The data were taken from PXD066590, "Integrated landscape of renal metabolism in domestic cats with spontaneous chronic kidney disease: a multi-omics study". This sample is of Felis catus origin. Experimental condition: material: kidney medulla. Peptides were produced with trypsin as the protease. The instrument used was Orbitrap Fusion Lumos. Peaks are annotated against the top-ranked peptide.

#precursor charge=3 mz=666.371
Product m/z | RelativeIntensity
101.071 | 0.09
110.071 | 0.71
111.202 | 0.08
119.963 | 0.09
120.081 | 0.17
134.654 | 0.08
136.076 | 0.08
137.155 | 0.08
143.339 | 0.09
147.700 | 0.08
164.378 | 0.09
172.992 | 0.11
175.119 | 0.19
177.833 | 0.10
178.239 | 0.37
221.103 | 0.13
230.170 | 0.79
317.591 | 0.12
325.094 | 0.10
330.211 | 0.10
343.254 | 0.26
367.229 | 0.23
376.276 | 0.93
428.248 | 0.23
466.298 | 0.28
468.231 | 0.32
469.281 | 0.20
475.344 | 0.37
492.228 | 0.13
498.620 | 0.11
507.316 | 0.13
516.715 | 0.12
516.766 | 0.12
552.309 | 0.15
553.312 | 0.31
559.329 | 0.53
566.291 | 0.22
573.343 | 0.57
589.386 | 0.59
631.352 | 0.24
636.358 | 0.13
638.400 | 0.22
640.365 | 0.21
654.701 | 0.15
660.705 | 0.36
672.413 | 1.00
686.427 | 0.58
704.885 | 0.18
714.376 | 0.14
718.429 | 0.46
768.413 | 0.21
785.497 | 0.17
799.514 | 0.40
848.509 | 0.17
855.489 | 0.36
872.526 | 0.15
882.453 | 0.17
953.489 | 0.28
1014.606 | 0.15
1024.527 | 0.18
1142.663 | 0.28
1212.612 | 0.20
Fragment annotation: immonium H 110.071, y1 175.119, cleaved tag 230.170, b3 559.329, y6 631.352, b4 672.413, y7 768.413, b5 785.497, b6 872.526, y8 882.453, y9 953.489, y10 1024.527, y12 1212.612
Best hit: (tmt)-SLELISTAANHSNAAIR - very strong
Monoisotopic mass: 1996.0904 Da; Cleavages seen: 10 of 16; Protein: FYVE, RhoGEF and PH domain containing 3 (FGD3, A0ABI7X2Y0); Position in protein: 337-353; Organism: Felis catus; Residues whose order the peaks leave open: S1-E3, S12-I16